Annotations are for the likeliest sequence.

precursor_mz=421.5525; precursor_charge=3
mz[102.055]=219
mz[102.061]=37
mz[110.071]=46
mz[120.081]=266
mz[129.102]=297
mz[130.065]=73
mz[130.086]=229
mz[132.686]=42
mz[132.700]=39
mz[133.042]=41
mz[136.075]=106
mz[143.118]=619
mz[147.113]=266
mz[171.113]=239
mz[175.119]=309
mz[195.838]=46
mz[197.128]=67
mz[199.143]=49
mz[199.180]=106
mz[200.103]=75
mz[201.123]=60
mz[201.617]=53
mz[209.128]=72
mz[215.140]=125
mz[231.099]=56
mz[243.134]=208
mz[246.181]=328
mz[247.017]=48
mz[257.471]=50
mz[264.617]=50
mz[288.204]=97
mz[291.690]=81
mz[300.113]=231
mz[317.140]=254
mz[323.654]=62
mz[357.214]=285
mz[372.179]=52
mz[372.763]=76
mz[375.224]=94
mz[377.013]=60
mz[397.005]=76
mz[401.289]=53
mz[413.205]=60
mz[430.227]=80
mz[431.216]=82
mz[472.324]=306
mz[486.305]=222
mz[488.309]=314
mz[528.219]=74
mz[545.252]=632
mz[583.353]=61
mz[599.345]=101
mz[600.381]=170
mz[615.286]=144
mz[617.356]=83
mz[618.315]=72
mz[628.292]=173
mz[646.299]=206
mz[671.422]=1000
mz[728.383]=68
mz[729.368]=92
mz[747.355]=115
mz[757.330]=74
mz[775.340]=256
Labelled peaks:
y1: 147.11
y2: 246.18
y3: 375.22
y4: 488.31
y5: 617.36
b2: 317.14
b3: 430.23
b4: 545.25
b5: 646.30
b5^2+: 323.65
b6: 775.34
y1-18: 129.10
y1-17: 130.09
y3-18: 357.21
y5-18: 599.35
b2-17: 300.11
b4-17: 528.22
b4-17^2+: 264.62
b5-18: 628.29
b6-18: 757.33
a1: 133.04
int(ELE): 372.18
immonium E: 102.06
Peptide call: C[Carbamidomethyl]RIDTELEVK, 99%
Modified residues: carbamidomethylation on C1 | Calculated mass: 1261.6336 Da | Order not shown by the fragments: C1-R2
Another precursor seems to contribute: AVAQALLR/2 at m/z 421.27, with b2 171.11, y1 175.12, y2 288.20, y3 401.29, y4 472.32, y5 600.38, y6 671.42

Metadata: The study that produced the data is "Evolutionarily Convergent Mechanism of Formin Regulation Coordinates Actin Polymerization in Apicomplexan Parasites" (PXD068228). The sample was taken from Toxoplasma gondii ME49. Recorded for this sample: strain: ME49; extract: in-gel tryptic digest. Proteolytic enzyme: trypsin. The experiment used Orbitrap Eclipse as its mass spectrometer.